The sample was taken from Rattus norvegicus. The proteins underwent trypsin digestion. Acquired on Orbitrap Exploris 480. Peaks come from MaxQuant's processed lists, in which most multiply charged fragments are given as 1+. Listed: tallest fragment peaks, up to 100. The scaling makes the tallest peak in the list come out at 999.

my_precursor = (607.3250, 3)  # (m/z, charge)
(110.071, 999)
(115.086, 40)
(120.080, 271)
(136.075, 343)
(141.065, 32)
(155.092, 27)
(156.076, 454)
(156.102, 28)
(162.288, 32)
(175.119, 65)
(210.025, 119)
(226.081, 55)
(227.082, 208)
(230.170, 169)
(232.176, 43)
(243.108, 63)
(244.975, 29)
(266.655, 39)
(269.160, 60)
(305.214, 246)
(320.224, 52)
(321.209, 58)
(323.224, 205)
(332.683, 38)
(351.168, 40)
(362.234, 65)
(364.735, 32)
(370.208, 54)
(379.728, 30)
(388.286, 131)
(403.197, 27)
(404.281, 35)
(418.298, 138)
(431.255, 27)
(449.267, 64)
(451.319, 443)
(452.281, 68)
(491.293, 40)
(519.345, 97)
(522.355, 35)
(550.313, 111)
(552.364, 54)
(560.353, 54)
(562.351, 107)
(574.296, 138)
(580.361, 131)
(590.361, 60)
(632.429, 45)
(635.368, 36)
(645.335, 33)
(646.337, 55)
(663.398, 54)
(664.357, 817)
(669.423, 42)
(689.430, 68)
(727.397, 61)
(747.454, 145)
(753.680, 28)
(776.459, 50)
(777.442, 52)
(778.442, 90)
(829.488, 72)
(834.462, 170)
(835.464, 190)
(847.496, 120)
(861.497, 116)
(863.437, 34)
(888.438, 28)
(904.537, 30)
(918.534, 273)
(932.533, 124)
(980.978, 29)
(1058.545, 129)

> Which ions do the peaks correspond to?
y1 = 156.076 | y2 = 269.160 | y3 = 370.208 | y5 = 574.296 | y6 = 645.335 | b1 = 362.234 | b2 = 449.267 | b3 = 550.313 | b4 = 664.357 | b5 = 777.442 | b6 = 834.462 | b2-18 = 431.255 | H immonium = 110.071 | F immonium = 120.080 | whole tag = 305.214

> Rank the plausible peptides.
[+304.2071]-GSTNLGVNQAGFTLH
Probability: 0.99

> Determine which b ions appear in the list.
b1, b2, b3, b4, b5 and b6.

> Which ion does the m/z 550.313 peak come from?
The peak at m/z 550.313 is assigned to b3, which represents the first 3 residues (GST), charge 1+.

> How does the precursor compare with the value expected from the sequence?
Using the theoretical m/z of 607.3256, one obtains an error of -0.9 ppm.

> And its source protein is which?
Alpha-adducin (Add1, Q63028), residues 210 to 224.